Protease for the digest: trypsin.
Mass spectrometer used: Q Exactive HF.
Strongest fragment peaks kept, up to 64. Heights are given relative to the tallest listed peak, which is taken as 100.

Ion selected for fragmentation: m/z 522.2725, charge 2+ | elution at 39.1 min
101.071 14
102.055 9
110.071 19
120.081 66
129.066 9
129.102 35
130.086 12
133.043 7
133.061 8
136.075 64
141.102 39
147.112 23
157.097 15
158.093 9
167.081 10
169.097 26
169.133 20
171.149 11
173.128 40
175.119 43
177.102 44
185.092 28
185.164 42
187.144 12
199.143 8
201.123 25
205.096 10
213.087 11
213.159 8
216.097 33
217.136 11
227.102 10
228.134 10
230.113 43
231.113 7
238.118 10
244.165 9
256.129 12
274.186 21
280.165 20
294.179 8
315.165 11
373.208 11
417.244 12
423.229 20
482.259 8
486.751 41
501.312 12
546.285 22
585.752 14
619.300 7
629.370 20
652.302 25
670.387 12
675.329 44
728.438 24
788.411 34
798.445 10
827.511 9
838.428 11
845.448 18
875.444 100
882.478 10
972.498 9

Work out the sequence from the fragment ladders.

In neutral form, the 2+ precursor at m/z 522.2725 has a mass of 1042.530 Da.

Here is the y series, read from the C-terminus and starting from water plus a proton (19.018):
y1 175.119: +156.101 = R
y3 417.244: +242.125 = tentatively E + L/I, or K + N, order unknown
y4 546.285: +129.041 = E
y5 675.329: +129.044 = E
y6 788.411: +113.082 = L/I
y7 875.444: +87.033 = S
y8 972.498: +97.054 = P
End of the y ladder to MH+: 71.04 = A

b ions, from the N-terminus, starting at a proton (1.007):
b2 169.097: +168.090 = tentatively A + P, order unknown
b3 256.129: +87.032 = S

Combined: APSLEE<gap 242.125>R. These steps give only the mass of each gap. Mass does not tell L from I, so L stands for either.

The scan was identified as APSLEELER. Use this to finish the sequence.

242.125 = LE (calculated 242.127)
The peptide's calculated mass is 1042.529 Da.

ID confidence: almost certain, 99%
Interpreted peaks: y1 (175.12), y3 (417.24), y4 (546.29), y5 (675.33), y6 (788.41), y7 (875.44), y8 (972.50), y8++ (486.75), b2 (169.10), b3 (256.13), y1-NH3 (158.09), b3-H2O (238.12), a2 (141.10), a3 (228.13), immonium E (102.06)